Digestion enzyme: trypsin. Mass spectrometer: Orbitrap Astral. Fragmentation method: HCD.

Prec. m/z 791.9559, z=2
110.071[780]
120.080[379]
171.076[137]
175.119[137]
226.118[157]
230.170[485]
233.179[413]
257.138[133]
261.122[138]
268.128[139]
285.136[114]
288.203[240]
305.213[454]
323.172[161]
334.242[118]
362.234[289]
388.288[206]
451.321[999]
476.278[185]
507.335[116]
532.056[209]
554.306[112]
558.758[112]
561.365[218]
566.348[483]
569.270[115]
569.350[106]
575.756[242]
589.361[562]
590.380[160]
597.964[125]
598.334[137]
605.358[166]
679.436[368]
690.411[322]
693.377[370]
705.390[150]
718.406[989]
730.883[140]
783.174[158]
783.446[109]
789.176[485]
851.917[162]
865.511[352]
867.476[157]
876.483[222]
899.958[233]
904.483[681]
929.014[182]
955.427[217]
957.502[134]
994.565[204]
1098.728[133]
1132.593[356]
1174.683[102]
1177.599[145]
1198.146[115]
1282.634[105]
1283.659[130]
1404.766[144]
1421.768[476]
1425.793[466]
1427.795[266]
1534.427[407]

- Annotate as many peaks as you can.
  y1+: 451.321
y2+: 566.348
y3+: 679.436
y4+: 865.511
y5+: 994.565
b1+: 362.234
b2+: 476.278
b3+: 589.361
b4+: 718.406
b5+: 904.483
b7+: 1132.593
a1+: 334.242
a3+: 561.365
a4+: 690.411
precursor-NH3++: 783.446
intact tag: 305.213

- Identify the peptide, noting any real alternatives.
  (tmtpro)-GNLEWLDK(tmtpro) 99%

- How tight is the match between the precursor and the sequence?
  Computed m/z 791.9579, giving -2.5 ppm error.

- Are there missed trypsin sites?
  Missed sites: 0.